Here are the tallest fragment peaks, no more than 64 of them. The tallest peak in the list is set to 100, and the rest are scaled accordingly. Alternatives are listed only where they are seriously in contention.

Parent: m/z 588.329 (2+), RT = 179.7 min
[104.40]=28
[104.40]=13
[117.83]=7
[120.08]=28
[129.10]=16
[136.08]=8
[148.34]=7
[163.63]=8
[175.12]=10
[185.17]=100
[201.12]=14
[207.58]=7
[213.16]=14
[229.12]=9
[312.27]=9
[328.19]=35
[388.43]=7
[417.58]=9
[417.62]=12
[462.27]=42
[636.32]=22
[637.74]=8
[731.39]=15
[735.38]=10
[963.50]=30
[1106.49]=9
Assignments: {"y4": 462.27, "y5": 636.32, "y6": 735.38, "y8": 963.50, "b2": 213.16, "b3": 328.19, "y1-H2O": 129.10, "y2-NH3": 201.12, "a2": 185.17, "int. ID": 229.12, "imm(F)": 120.08}
Candidates:
1) VIDLVC(pam)PFAK (0.90)
Calculated monoisotopic mass: 1174.6420 Da; Share of listed intensity explained: 67%; From protein: ATP synthase subunit beta (atpD, Q7WEM9); Position in protein: 138-147; Precursor neutral mass: 1174.643 Da; Residues the ladder does not order: V1-I2, P7-K10

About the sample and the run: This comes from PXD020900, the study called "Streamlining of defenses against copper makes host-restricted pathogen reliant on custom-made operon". The sample was sourced from Bordetella bronchiseptica. Peptides were produced with trypsin as the protease. Mass spectrometer used: Q Exactive.